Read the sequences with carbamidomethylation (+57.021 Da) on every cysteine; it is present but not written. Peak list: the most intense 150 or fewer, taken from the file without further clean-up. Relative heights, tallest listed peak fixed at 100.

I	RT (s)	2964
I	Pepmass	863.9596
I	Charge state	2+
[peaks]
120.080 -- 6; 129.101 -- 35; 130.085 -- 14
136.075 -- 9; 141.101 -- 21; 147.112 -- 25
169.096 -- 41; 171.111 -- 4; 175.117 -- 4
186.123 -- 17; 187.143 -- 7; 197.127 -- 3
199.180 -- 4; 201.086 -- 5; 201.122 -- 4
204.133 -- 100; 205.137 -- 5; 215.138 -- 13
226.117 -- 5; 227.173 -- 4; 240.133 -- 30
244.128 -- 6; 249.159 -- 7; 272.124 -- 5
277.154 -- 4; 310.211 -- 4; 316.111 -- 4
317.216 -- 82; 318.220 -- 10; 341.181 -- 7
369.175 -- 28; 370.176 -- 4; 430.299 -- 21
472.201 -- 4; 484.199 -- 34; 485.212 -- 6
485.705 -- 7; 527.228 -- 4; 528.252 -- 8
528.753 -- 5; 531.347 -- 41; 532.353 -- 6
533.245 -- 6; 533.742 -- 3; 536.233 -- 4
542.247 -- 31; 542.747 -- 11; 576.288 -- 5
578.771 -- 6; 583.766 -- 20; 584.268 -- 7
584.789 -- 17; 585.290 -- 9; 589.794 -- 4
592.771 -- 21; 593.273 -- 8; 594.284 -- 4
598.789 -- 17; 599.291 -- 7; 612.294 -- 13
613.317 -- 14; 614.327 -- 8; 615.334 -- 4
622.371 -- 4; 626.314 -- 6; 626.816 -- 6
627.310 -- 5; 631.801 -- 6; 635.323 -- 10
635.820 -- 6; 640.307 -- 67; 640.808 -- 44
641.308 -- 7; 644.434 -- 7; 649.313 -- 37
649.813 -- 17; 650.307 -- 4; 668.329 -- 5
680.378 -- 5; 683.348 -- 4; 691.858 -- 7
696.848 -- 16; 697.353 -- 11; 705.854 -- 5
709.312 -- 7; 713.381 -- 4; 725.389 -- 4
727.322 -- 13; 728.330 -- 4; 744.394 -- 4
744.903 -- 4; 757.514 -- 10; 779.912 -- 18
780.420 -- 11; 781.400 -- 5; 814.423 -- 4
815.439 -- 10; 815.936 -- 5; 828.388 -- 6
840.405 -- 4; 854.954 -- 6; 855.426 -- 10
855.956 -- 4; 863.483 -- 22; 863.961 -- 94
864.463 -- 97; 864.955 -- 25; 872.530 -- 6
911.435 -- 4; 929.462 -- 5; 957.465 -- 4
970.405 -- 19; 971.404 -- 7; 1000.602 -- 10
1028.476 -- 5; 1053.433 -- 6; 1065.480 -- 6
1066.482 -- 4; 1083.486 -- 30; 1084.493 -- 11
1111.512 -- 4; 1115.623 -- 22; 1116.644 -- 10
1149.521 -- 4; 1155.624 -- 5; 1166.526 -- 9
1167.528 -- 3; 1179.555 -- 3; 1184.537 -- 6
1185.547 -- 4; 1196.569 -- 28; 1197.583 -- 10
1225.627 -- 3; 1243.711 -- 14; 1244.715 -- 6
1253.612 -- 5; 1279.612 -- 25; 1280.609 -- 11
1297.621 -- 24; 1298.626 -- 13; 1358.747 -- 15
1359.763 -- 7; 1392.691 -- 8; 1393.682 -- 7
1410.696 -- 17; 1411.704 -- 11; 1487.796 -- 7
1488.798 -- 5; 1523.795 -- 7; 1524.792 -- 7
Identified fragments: 147.112 (y1 +K), 204.133 (y2 +G), 317.216 (y3 +I), 430.299 (y4 +I), 531.347 (y5 +T), 644.434 (y6 +I), 757.514 (y7 +L), 1000.602 (y9 +QD), 1115.623 (y10 +D), 1243.711 (y11 +K), 1358.747 (y12 +D), 1487.796 (y13 +E), 744.394 (y13++), 779.912 (y14++ +A), 815.439 (y15++ +A), 169.096 (b2 +PA), 240.133 (b3 +A), 369.175 (b4 +E), 484.199 (b5 +D), 612.294 (b6 +K), 727.322 (b7 +D), 970.405 (b9 +QD), 485.705 (b9++), 1083.486 (b10 +L), 542.247 (b10++), 1196.569 (b11 +I), 598.789 (b11++), 1297.621 (b12 +T), 649.313 (b12++), 1410.696 (b13 +I), 705.854 (b13++), 1523.795 (b14 +I), 129.101 (y1-H2O), 130.085 (y1-NH3), 186.123 (y2-H2O), 594.284 (b6-H2O), 709.312 (b7-H2O), 1065.480 (b10-H2O), 533.245 (b10-H2O++), 1179.555 (b11-NH3), 1279.612 (b12-H2O), 640.307 (b12-H2O++), 1392.691 (b13-H2O), 696.848 (b13-H2O++), 141.101 (a2), 341.181 (a4), 854.954 (precursor-H2O++), 863.961 (precursor++), 171.111 (internal IG), 187.143 (internal IT-CO), 197.127 (internal IT-H2O), 199.180 (internal LI-CO), 201.086 (internal AE), 215.138 (internal IT), 227.173 (internal LI), 244.128 (internal DK), 272.124 (internal AAE), 316.111 (internal AED), 472.201 (internal DQDL), 205.137 (y2 13C), 318.220 (y3 13C), 370.176 (b4 13C), 532.353 (y5 13C), 533.742 (b10-H2O++ 13C), 542.747 (b10++ 13C), 599.291 (b11++ 13C), 640.808 (b12-H2O++ 13C), 641.308 (b12-H2O++ 13C2), 649.813 (b12++ 13C), 697.353 (b13-H2O++ 13C), 728.330 (b7 13C), 744.903 (y13++ 13C), 780.420 (y14++ 13C), 815.936 (y15++ 13C), 864.463 (precursor++ 13C), 971.404 (b9 13C), 1066.482 (b10-H2O 13C), 1084.493 (b10 13C), 1197.583 (b11 13C), 1244.715 (y11 13C), 1280.609 (b12-H2O 13C), 1298.626 (b12 13C), 1393.682 (b13-H2O 13C), 1411.704 (b13 13C), 1488.798 (y13 13C), 1524.792 (b14 13C)
Peptide candidates:
* PAAEDKDQDLITIIGK: 99%
Mods: none; Chemical formula: C75H127N19O27; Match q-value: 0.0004; Protein: Vigilin (HDLBP, Q00341); Peptide ends: one end was not made by the enzyme; Residues the ladder does not order: Q8-D9

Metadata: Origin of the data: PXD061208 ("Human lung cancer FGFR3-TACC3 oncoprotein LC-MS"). Organism: Homo sapiens. RIPA lysis, anti-FLAG M2 bead immunoprecipitation, FASP trypsin digestion; nanoLC (C18, 60 min gradient) on Orbitrap Exploris 480 with FAIMS (-40/-60 V), DDA HCD, label-free. Sample details: strain: A549; material: cell lysate immunoprecipitate; extract: anti-FLAG immunoprecipitation. The digestion used trypsin. Fragmentation by HCD; spectra measured on Orbitrap Exploris 480.